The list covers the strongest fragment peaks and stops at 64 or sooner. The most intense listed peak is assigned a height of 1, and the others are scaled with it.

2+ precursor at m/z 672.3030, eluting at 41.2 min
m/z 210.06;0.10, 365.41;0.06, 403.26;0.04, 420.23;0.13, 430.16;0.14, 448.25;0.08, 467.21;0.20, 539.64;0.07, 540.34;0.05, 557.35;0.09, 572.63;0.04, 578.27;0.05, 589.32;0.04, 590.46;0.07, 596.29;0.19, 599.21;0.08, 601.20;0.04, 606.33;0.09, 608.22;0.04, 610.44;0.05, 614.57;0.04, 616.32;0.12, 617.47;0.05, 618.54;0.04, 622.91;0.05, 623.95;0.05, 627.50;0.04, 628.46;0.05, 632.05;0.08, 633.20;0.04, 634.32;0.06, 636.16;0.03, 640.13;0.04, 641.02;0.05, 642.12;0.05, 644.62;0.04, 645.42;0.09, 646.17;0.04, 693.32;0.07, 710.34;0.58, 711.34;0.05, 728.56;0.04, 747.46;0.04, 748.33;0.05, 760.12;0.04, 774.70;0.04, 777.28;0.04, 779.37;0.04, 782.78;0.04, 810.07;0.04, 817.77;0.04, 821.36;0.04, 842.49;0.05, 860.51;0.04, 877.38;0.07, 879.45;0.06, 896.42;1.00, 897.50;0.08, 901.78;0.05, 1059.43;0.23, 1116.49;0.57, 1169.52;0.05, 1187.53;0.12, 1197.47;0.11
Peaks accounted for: 896.42 = y6, 710.34 = y5, 1116.49 = y8, 1059.43 = y7, 467.21 = y3, 596.29 = y4, 430.16 = b4-18, 420.23 = a4, 616.32 = b5-18, 1187.53 = y9, 210.06 = b2-18, 606.33 = a5, 448.25 = b4, 897.50 = y6 isotope, 693.32 = y5-17, 877.38 = b7, 879.45 = y6-17, 634.32 = b5, 748.33 = b6, 578.27 = y4-18, 617.47 = b5-18 isotope, 711.34 = y5 isotope
Ranked matches:
- K[Formyl]AGYWNEYER	low
- [Formyl]-KAGYWNEYER	very low
The site of the modification is ambiguous.

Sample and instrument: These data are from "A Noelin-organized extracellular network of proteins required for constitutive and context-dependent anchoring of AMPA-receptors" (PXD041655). The study's record names Mus musculus and Rattus norvegicus. Experimental condition: method: Orbitrap Elite, nanoLC-MS/MS, CID top-10, positive; genotype: wild type; treatment: affinity purification with anti-GluA1-4 antibody mix. enzyme=trypsin. Fragmented using CID. MS2 resolution: low (0.5 m/z tolerance).